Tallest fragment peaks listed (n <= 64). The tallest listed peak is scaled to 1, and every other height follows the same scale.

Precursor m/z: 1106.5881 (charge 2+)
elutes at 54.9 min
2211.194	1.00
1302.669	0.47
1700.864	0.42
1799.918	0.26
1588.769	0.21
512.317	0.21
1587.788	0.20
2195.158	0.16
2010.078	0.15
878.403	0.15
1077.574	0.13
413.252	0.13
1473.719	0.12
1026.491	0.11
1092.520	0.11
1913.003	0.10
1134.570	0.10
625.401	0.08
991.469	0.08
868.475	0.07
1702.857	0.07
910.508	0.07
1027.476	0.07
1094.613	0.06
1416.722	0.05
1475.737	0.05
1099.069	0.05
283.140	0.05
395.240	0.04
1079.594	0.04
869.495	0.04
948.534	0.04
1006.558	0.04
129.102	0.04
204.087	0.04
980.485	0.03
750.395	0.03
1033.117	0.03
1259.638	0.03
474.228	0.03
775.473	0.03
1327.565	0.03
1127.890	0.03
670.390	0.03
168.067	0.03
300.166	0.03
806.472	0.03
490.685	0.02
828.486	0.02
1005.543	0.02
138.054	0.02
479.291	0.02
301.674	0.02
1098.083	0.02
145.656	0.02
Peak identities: 474.228 is y4, 878.403 is y7 +FQE, 991.469 is y8 +I, 1092.520 is y9 +T, 1302.669 is y11 +PI, 1416.722 is y12 +N, 1473.719 is y13 +G, 1587.788 is y14 +N, 1700.864 is y15 +I, 1799.918 is y16 +V, 1913.003 is y17 +L, 300.166 is b3 +NGK, 413.252 is b4 +L, 512.317 is b5 +V, 625.401 is b6 +I, 910.508 is b9 +NGN, 2010.078 is b18, 1005.543 is b18²⁺, 283.140 is b3-NH3, 395.240 is b4-H2O, 1098.083 is parent-NH3²⁺
Leading candidate: NGKLVINGNPITIFQERDPS
Reliability: secure, 99%
PTMs: none | Error: -1.4 ppm | Intensity explained: 50% | Bonds covered: 12 of 19 | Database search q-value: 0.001 | From protein: Glyceraldehyde-3-phosphate dehydrogenase (GAPDH, P04406) | Position in protein: 64-83 | Neutral mass: 2211.162 Da | Residues whose order the peaks leave open: N1-K3, P10-I11, F14-E16, R17-D18, P19-S20

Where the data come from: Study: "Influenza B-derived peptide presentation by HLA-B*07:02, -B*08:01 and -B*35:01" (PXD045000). Sample from Homo sapiens. Protease: none. What were the spectra measured on? Q Exactive.